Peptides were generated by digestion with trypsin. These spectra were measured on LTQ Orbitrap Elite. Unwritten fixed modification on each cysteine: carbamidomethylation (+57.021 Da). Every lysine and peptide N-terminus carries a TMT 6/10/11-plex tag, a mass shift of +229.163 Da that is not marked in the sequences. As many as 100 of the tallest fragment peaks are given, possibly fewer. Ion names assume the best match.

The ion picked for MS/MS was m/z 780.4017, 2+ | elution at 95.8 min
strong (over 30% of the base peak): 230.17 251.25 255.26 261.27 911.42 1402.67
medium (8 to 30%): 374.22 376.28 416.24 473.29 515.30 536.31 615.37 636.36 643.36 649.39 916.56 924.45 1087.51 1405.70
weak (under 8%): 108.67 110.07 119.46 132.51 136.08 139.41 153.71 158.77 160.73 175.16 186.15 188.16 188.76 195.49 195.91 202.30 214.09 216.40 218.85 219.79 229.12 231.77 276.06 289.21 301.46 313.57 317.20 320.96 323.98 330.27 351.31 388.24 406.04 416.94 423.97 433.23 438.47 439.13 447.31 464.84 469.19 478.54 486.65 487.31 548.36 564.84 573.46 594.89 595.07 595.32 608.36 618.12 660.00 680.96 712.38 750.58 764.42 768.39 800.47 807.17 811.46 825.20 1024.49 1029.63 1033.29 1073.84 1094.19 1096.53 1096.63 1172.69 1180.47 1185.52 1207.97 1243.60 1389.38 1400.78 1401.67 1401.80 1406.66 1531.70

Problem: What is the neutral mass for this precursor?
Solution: By the relation M = (m/z − 1.00728) × 2, M is 1558.789 Da.

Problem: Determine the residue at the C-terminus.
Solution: K = lysine.

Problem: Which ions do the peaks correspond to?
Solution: 376.28: y1 +K, 536.31: y2 +C, 649.39: y3 +I, 764.42: y4 +D, 924.45: y5 +C, 1087.51: y6 +Y, 1243.60: y8 +GV, 317.20: b1 +S, 374.22: b2 +G, 473.29: b3 +V, 636.36: b4 +Y, 911.42: b6 +CD, 1024.49: b7 +I, 289.21: a1, 608.36: a4, 136.08: immonium Y, 230.17: tag ion

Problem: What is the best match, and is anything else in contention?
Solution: SGVYCDICK (prob. 99%)

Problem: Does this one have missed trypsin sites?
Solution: Zero missed sites.

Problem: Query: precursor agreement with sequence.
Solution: With a calculated m/z of 780.4017, the error comes to -0.1 ppm.

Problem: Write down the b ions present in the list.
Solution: b1, b2, b3, b4, b6 and b7.